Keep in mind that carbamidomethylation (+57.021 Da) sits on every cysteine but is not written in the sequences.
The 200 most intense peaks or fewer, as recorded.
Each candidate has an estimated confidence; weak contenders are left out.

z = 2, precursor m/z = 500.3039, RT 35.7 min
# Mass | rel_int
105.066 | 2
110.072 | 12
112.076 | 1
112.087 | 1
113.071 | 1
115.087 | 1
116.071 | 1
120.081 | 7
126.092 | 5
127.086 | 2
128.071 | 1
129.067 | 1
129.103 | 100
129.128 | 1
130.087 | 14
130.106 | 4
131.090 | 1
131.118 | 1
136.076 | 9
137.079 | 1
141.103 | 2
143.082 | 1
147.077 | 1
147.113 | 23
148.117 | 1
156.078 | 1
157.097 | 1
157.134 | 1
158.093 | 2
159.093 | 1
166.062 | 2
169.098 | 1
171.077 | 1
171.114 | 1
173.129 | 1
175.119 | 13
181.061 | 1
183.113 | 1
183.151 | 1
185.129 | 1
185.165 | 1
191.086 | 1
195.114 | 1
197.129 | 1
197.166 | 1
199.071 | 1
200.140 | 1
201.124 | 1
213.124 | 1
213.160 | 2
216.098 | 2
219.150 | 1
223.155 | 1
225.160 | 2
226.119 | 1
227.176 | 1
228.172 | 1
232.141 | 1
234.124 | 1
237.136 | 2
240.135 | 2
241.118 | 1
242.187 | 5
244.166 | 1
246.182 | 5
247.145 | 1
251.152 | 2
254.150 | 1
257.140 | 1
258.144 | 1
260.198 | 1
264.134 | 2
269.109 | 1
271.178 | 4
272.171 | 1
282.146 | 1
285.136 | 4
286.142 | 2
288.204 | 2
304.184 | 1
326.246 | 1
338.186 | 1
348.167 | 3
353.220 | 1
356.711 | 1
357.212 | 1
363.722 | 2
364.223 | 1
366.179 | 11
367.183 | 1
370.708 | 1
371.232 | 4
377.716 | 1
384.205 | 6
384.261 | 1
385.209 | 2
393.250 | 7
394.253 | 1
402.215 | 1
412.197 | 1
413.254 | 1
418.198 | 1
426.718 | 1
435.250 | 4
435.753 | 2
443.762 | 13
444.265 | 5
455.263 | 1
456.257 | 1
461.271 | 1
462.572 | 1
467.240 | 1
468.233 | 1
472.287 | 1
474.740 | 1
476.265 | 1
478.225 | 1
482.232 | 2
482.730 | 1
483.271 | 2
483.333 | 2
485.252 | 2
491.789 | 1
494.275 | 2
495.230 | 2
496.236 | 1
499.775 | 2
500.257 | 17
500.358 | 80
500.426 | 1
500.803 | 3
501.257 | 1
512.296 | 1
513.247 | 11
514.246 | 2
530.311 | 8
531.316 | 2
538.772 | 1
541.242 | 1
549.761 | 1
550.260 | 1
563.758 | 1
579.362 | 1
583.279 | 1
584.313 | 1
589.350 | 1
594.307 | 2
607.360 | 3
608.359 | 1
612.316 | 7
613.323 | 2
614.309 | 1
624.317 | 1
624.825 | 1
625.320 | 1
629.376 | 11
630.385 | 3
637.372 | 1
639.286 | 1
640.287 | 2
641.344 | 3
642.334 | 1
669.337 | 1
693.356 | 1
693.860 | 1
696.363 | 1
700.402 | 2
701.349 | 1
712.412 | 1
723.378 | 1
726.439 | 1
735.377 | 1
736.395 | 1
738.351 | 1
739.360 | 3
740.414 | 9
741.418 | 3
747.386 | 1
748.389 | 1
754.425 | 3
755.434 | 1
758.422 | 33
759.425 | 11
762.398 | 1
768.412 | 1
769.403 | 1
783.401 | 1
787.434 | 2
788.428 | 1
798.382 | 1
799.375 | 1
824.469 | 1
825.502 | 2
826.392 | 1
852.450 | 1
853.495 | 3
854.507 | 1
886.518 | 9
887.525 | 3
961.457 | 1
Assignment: LKEVHFVK
Estimated confidence: 99%
Elemental formula: C48H78N12O11
Theoretical neutral mass: 998.5913 Da
Precursor mass error: +1.9 ppm
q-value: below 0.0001
Source protein: CRAL-TRIO domain-containing protein (A0A8R1WMT8)
Residues: 200-207
Species: Bombyx mori
Measured neutral mass: 998.593 Da
Identified fragments: 110.07 [Imm-H] | 120.08 [Imm-F] | 129.10 [y1-H2O+] | 130.09 [y1-NH3+] | 130.11 [y1-H2O+ iso1] | 131.09 [y1-NH3+ iso1] | 147.11 [y1+] | 148.12 [y1+ iso1] | 219.15 [internal FV-CO] | 225.16 [b2-NH3+] | 228.17 [y2-H2O+] | 237.14 [internal VH] | 240.14 [internal KE-H2O] | 242.19 [b2+] | 246.18 [y2+] | 247.15 [internal FV] | 257.14 [internal HF-CO] | 258.14 [internal KE] | 285.14 [internal HF] | 304.18 [b5++] | 348.17 [internal EVH-H2O] | 353.22 [b3-H2O+] | 357.21 [internal KEV] | 366.18 [internal EVH] | 367.18 [internal EVH iso1] | 370.71 [y6-H2O++] | 371.23 [b3+] | 377.72 [b6++] | 384.21 [internal VHF] | 385.21 [internal VHF iso1] | 393.25 [y3+] | 394.25 [y3+ iso1] | 435.25 [y7-NH3++] | 435.75 [y7-NH3++ iso1] | 443.76 [y7++] | 444.27 [y7++ iso1] | 483.27 [internal VHFV] | 491.79 [precursor-NH3++] | 494.28 [internal KEVH] | 512.30 [y4-H2O+] | 513.25 [internal EVHF] | 514.25 [internal EVHF iso1] | 530.31 [y4+] | 531.32 [y4+ iso1] | 579.36 [a5+] | 589.35 [b5-H2O+] | 607.36 [b5+] | 608.36 [b5+ iso1] | 629.38 [y5+] | 630.39 [y5+ iso1] | 740.41 [y6-H2O+] | 741.42 [y6-H2O+ iso1] | 754.43 [b6+] | 755.43 [b6+ iso1] | 758.42 [y6+] | 759.43 [y6+ iso1] | 825.50 [a7+] | 853.50 [b7+] | 886.52 [y7+] | 887.53 [y7+ iso1]

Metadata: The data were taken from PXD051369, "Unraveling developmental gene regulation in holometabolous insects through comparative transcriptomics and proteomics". The material is from Bombyx mori. Sample conditions: material: whole animal; time: pupa, day 3 post-pupation; stage: pupa. The digesting enzyme was trypsin. Peptides were fragmented with HCD and the spectra were recorded on Orbitrap Exploris 480.